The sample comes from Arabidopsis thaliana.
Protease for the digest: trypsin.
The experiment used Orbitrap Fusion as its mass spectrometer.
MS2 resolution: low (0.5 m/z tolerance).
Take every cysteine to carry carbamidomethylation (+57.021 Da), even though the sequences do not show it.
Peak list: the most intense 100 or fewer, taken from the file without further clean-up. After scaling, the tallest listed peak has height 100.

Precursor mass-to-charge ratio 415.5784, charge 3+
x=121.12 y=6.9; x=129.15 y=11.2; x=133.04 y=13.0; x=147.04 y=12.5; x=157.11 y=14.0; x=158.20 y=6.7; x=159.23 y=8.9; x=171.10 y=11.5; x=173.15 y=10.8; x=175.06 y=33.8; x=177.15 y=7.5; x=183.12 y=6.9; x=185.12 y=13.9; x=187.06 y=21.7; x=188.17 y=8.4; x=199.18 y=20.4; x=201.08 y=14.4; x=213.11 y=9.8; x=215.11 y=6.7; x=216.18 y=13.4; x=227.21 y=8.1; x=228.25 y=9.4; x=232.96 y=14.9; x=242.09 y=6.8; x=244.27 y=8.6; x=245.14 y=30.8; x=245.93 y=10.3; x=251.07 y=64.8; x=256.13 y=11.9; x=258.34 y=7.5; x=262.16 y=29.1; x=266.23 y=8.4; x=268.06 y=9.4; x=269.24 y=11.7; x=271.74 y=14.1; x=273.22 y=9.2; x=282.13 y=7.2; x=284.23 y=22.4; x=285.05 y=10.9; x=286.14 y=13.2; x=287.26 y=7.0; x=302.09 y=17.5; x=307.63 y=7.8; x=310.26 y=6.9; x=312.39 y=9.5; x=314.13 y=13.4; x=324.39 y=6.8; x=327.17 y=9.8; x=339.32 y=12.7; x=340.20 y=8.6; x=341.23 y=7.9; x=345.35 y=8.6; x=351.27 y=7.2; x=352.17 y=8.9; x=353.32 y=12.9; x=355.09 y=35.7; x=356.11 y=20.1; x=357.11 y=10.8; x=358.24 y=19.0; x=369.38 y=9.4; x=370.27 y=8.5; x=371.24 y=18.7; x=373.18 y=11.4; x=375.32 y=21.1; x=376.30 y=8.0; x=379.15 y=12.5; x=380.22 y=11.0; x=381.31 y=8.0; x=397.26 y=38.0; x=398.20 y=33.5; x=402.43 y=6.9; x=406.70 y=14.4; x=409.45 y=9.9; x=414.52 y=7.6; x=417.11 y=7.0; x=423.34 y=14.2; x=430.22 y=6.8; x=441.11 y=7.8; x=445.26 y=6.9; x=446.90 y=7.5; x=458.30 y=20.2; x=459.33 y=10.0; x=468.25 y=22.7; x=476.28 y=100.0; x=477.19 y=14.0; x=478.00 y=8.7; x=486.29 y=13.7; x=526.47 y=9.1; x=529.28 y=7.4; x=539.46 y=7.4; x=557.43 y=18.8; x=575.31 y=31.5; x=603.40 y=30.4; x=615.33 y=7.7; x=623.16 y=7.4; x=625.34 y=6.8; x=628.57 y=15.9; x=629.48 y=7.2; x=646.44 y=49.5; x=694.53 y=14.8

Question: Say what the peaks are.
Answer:
y1 +R: 175.06
y2 +S: 262.16
y3 +L: 375.32
y4 +T: 476.28
y5 +V: 575.31
y6 +A: 646.44
b2 +LA: 185.12
b3 +E: 314.13
b5 +TA: 486.29
y2-17: 245.14
y3-17: 358.24
b4-18: 397.26
b5-18: 468.25
a3: 286.14
a2 or y1-18: 157.11
y4-18 or a5: 458.30
y4 M+1: 477.19

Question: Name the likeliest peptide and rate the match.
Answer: LAETAIAVTLSR, probability 0.99

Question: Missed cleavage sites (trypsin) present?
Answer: No.

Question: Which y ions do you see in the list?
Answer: y1, y2, y3, y4, y5 and y6.